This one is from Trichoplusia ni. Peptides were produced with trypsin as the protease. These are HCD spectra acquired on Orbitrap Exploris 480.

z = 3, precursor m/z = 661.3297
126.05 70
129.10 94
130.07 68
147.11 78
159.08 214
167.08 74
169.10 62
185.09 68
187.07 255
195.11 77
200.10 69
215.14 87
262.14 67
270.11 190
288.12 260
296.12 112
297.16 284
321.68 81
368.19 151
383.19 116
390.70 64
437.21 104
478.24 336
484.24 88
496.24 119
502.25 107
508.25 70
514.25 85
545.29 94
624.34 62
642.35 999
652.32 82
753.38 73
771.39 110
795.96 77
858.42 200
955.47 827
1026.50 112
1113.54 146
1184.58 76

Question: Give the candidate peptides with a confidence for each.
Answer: DATLTPAQASAPSEPPSVDK (high)

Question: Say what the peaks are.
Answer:
- 147.11: y1
- 262.14: y2
- 545.29: y5
- 642.35: y6
- 321.68: y6^2
- 771.39: y7
- 858.42: y8
- 955.47: y9
- 478.24: y9^2
- 1026.50: y10
- 1113.54: y11
- 1184.58: y12
- 187.07: b2
- 288.12: b3
- 502.25: b5
- 129.10: y1-18
- 624.34: y6-18
- 753.38: y7-18
- 270.11: b3-18
- 383.19: b4-18
- 484.24: b5-18
- 652.32: b7-18
- 159.08: a2
- 167.08: int. PS-18
- 169.10: int. PA
- 185.09: int. PS
- 195.11: int. PP
- 200.10: int. AQ
- 215.14: int. TL
- 297.16: int. PAQ
- 368.19: int. PAQA
- 496.24: int. PPSVD

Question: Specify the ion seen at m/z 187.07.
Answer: That's b2 at m/z 187.07, in other words the first 2 residues (DA), charge 1+.